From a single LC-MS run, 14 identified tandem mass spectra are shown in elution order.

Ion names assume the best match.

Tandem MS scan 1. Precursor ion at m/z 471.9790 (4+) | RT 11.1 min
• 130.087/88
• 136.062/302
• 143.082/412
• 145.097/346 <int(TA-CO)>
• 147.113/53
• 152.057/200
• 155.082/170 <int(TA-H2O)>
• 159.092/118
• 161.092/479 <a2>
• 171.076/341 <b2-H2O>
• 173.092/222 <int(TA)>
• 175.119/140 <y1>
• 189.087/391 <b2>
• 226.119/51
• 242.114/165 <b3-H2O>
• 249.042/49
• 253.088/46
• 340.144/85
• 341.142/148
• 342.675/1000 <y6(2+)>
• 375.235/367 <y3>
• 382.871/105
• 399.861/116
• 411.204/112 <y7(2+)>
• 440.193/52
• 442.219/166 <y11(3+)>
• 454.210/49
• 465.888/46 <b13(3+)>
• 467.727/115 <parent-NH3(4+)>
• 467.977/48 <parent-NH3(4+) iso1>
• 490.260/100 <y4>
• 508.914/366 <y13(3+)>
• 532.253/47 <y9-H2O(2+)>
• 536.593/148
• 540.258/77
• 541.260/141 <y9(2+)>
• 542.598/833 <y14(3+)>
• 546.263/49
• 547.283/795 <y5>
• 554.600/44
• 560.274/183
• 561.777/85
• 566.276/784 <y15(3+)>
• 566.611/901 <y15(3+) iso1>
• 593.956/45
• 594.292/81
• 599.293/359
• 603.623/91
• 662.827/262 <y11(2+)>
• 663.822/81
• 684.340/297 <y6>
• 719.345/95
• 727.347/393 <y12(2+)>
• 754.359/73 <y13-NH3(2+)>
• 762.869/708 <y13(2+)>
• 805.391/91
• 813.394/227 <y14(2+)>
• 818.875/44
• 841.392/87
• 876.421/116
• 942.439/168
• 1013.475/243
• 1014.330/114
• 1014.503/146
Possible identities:
1. STATAESRPYHHGDLSR | confident, 99%

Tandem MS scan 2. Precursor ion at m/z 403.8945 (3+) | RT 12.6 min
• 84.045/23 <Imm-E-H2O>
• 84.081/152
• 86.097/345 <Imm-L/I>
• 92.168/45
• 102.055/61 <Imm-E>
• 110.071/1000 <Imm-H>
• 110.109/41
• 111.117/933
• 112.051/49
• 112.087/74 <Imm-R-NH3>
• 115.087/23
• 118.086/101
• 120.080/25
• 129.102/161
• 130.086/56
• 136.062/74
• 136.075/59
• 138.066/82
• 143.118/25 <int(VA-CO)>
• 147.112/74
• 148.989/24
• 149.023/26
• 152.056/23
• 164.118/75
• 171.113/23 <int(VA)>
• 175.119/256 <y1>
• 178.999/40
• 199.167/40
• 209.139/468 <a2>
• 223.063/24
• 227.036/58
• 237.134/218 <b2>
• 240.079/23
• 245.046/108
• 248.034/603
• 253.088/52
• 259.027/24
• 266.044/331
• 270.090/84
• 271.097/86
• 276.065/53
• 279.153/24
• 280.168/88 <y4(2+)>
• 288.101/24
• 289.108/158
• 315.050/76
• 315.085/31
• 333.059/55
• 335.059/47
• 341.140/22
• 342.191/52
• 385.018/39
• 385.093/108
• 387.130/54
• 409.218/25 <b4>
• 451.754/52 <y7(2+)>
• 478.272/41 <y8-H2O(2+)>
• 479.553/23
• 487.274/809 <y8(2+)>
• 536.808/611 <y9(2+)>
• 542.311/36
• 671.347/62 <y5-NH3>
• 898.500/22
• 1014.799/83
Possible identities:
1. HVATLERVER | confident, 99%

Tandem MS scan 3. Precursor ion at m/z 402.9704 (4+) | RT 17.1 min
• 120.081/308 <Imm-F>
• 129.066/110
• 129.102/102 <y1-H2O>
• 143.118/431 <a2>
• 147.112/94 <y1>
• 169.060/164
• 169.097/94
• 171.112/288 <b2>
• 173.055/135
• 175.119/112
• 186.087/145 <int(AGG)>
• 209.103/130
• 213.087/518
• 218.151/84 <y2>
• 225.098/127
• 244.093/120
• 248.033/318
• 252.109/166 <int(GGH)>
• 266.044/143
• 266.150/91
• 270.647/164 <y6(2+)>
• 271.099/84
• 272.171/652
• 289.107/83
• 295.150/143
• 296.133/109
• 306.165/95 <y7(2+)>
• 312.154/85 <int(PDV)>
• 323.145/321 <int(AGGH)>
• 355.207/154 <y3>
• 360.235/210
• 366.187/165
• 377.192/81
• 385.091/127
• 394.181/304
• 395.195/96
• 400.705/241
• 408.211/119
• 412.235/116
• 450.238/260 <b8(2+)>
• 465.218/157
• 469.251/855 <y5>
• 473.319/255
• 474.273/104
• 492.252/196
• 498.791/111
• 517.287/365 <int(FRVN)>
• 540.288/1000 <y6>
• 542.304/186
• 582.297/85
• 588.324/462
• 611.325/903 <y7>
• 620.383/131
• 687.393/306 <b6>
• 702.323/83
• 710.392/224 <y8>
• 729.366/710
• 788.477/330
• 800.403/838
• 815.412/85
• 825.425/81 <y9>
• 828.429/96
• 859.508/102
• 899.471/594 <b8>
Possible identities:
1. VAFRVNPDVAAGGHAK | confident, 99%

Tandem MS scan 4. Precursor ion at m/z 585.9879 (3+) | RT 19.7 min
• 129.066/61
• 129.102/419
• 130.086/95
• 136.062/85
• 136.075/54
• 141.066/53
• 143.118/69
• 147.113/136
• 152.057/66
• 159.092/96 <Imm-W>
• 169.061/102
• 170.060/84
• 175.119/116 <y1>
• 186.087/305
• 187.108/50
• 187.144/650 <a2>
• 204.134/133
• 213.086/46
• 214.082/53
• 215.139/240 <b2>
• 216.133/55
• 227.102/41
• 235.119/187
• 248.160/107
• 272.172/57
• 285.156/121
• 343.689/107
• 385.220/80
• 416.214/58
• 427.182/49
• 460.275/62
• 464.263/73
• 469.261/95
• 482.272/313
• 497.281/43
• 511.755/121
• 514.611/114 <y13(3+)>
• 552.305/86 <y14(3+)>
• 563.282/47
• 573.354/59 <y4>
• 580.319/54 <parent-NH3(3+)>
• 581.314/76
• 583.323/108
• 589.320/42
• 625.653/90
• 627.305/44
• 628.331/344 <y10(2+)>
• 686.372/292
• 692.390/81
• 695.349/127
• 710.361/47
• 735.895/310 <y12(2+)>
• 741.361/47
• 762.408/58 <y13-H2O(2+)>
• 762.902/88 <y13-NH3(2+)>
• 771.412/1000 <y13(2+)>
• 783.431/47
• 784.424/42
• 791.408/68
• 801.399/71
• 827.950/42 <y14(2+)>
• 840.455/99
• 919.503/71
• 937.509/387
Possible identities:
1. TLASKPNRDAEWVLR | confident, 99%

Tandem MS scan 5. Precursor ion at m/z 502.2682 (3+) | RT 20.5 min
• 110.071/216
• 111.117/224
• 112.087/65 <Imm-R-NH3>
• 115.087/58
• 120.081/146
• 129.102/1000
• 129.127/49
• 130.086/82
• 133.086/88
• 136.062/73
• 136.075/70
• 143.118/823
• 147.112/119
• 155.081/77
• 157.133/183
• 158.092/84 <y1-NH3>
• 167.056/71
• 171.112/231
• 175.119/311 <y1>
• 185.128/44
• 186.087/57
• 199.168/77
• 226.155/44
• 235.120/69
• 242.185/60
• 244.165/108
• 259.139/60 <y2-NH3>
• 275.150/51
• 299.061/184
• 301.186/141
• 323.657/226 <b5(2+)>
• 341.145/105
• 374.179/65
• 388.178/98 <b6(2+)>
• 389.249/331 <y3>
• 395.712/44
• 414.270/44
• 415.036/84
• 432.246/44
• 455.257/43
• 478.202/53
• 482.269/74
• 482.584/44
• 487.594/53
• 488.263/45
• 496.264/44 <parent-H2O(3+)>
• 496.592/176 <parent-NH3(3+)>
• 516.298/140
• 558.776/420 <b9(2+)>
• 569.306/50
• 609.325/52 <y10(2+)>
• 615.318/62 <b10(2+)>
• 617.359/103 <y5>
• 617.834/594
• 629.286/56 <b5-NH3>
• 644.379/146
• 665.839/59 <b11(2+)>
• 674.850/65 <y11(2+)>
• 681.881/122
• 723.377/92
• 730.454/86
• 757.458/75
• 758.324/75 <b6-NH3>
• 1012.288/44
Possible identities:
1. RMSRDELIDLTR | confident, 99%

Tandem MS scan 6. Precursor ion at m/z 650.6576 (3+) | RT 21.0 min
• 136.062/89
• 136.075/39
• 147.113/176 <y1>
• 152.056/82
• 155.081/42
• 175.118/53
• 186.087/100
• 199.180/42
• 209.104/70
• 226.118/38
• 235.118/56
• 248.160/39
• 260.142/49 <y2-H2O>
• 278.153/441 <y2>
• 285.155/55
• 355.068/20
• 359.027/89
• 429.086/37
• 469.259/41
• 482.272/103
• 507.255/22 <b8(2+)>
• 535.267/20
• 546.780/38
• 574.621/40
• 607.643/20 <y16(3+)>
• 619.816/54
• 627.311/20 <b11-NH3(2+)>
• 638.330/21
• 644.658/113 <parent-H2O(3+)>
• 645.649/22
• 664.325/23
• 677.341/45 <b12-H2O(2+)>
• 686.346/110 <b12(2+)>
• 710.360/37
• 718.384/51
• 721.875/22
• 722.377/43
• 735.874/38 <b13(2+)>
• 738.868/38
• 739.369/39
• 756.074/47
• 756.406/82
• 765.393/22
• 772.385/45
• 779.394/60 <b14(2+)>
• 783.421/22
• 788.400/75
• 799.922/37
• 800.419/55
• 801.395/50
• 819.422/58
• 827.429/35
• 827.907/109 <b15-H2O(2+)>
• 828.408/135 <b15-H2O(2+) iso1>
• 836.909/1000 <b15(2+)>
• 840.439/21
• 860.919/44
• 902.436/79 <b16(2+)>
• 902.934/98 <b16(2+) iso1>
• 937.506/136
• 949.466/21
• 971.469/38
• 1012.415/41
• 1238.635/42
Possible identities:
1. EAERLREELSGTVSDMK | probable, 90%

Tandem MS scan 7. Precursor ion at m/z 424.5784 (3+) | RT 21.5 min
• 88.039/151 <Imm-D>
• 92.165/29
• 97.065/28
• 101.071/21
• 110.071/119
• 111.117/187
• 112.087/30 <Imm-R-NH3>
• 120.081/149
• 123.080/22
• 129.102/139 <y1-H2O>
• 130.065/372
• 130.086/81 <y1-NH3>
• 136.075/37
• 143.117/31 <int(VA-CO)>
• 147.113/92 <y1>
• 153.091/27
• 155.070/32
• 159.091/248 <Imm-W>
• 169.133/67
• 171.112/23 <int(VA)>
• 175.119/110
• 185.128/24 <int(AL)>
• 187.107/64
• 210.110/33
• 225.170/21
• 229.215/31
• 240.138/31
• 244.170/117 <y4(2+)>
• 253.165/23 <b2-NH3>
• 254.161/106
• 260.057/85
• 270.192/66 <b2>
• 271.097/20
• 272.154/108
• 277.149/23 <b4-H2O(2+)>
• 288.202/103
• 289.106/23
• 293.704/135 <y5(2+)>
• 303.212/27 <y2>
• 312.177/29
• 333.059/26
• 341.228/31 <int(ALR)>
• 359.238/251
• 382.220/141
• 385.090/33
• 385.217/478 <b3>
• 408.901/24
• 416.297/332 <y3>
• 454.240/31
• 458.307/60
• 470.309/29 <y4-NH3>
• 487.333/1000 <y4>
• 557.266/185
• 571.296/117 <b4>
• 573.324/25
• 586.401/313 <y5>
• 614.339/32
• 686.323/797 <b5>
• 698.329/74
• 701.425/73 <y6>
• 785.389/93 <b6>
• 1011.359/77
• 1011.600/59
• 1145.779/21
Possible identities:
1. RLDWDVALRK | confident, 99%

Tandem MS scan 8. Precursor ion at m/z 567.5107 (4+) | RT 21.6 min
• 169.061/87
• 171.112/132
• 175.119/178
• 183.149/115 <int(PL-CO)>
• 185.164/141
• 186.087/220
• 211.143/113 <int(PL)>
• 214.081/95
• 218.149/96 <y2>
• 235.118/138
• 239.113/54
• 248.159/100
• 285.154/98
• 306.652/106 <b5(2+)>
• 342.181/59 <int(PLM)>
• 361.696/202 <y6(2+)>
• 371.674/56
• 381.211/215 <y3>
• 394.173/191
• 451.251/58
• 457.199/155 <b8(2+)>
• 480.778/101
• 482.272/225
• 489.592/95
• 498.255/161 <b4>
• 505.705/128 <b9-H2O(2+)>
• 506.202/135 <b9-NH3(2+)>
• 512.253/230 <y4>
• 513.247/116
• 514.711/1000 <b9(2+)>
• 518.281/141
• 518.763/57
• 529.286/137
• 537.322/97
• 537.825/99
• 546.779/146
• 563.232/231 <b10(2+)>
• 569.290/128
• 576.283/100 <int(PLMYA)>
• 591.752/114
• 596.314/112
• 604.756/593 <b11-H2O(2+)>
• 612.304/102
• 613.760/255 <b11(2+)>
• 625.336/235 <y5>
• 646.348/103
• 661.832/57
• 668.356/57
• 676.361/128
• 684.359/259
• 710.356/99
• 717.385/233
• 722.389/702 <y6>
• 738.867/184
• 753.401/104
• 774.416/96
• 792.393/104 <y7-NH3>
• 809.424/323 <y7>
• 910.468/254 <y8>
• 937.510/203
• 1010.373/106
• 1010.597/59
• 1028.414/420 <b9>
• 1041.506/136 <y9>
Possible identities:
1. RFGHNEGDDPTMTSPLMYAK | confident, 99%

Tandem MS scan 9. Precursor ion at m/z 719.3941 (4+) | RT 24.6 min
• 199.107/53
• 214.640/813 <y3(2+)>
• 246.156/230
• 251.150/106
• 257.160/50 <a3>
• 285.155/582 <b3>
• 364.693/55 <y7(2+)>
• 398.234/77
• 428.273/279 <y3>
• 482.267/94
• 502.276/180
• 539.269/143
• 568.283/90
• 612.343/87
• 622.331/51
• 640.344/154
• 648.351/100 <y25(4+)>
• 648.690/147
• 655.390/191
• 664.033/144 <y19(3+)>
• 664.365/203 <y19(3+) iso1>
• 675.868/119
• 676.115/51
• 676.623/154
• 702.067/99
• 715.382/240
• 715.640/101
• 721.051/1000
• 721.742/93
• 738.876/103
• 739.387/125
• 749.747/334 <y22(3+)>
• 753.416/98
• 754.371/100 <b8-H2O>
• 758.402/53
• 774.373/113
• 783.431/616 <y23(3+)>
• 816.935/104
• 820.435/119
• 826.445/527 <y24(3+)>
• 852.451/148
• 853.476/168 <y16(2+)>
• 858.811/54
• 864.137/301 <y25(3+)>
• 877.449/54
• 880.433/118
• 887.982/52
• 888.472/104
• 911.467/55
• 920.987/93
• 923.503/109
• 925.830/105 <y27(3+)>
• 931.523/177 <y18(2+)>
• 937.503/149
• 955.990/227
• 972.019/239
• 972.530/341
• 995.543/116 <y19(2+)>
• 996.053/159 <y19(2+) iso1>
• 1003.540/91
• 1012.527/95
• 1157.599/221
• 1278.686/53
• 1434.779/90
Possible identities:
1. VGQLETSGLQGVIVRPGNVLEGGADPRR | probable, 90%

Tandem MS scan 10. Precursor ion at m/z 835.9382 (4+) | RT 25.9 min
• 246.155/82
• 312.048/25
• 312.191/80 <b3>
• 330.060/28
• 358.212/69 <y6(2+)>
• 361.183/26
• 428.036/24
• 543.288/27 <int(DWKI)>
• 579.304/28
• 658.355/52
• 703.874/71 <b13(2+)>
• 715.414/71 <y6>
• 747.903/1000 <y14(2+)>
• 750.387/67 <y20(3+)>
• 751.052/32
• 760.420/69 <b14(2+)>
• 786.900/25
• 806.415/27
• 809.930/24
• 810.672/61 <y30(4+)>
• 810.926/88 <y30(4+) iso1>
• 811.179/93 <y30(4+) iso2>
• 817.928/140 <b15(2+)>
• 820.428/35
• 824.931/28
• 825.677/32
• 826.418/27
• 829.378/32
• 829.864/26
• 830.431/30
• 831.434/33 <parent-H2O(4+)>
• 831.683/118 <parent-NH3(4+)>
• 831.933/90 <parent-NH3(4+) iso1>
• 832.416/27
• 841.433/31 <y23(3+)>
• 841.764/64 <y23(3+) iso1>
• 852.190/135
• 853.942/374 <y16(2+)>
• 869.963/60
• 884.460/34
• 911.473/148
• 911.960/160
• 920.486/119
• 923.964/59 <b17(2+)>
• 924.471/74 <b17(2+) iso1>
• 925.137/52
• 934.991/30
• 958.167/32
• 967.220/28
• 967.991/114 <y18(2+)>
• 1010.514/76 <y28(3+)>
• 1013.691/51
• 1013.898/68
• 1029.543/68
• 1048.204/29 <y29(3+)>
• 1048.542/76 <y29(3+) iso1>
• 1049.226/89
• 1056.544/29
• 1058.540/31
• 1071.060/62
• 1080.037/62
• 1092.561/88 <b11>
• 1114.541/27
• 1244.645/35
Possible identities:
1. TPLGTVLHTGDWKIDPDPQLGAPTDEAAIRR | probable, 90%

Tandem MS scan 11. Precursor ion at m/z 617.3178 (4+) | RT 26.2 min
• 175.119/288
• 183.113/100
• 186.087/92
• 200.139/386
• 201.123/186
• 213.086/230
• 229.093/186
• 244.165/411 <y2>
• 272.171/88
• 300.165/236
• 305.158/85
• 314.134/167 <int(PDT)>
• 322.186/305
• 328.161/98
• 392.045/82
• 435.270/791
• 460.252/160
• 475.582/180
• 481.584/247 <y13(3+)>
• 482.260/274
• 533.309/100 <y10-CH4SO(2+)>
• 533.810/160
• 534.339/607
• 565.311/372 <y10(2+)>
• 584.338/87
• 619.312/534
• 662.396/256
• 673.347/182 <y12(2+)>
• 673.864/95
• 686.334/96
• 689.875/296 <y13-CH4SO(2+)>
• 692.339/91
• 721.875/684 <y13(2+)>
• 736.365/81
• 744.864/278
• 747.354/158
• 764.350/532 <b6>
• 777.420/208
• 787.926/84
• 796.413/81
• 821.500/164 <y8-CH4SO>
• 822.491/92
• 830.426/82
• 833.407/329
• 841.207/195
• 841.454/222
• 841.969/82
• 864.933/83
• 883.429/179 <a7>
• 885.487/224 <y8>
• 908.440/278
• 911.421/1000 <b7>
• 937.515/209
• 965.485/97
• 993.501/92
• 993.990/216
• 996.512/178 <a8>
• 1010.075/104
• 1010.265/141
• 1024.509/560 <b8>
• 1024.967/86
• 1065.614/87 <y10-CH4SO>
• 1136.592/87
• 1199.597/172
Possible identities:
1. DYRETVFLPDTPFPM[Oxidation]RAGLPK | probable, 90%

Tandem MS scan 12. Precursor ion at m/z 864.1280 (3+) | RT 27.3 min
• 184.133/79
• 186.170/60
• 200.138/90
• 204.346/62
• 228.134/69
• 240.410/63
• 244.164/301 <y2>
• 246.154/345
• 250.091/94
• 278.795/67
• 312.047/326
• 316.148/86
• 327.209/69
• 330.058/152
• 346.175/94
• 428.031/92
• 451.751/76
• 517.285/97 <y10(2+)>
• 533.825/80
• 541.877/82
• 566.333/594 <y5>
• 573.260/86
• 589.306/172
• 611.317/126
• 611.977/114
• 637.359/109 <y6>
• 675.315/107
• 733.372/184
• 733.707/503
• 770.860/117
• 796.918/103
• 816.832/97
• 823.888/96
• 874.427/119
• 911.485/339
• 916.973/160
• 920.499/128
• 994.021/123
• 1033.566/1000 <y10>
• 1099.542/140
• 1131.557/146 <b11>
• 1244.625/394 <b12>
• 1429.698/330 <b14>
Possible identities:
1. ASGAMDRISELLNAKPDIAAPPQPK | probable, 90%

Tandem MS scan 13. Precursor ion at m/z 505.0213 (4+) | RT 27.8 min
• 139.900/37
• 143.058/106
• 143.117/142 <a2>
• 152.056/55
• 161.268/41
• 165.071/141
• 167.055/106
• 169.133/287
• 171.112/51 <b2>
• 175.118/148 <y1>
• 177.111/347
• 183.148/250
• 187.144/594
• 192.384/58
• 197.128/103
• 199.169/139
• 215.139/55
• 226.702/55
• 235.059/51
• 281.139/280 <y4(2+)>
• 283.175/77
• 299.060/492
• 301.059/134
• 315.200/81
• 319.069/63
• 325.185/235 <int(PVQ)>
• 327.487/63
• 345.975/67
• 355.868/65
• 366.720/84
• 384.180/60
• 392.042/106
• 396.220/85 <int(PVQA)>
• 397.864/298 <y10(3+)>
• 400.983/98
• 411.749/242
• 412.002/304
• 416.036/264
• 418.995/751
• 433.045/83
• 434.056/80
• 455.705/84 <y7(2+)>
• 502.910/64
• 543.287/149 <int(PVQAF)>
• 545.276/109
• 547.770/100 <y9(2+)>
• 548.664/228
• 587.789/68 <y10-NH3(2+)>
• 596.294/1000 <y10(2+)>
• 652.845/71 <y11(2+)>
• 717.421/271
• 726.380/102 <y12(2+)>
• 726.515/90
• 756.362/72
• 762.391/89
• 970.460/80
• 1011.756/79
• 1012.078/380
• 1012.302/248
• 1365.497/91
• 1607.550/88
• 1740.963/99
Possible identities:
1. GLPVQAFLPALHPDDRDR | probable, 90%

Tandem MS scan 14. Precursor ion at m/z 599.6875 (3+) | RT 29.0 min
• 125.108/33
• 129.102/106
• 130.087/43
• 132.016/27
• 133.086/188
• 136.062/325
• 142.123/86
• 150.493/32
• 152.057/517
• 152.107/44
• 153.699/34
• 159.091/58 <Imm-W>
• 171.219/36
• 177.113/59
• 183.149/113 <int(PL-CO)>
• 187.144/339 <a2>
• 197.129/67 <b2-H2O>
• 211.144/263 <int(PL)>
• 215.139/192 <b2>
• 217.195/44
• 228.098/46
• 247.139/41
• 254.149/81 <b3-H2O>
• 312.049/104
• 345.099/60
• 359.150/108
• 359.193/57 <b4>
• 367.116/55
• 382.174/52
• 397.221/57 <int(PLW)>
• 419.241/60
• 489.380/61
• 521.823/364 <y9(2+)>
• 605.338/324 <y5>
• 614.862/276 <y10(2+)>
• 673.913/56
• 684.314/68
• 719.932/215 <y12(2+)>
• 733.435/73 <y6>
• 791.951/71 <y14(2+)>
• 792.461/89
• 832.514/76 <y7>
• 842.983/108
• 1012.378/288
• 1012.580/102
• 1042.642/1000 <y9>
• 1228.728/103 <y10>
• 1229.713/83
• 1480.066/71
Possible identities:
1. LTGSPLWPLVKPGLYR | probable, 90%

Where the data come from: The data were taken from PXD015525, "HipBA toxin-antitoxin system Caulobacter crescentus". This sample is of Caulobacter vibrioides NA1000 origin. Recorded for this sample: strain: NA1000; material: cells; genotype: wild type; time: exponential phase; medium: PYE; extract: SCX fraction, IMAC phosphopeptide enrichment. Proteins were digested with trypsin. Spectra from Q Exactive, fragmentation method HCD.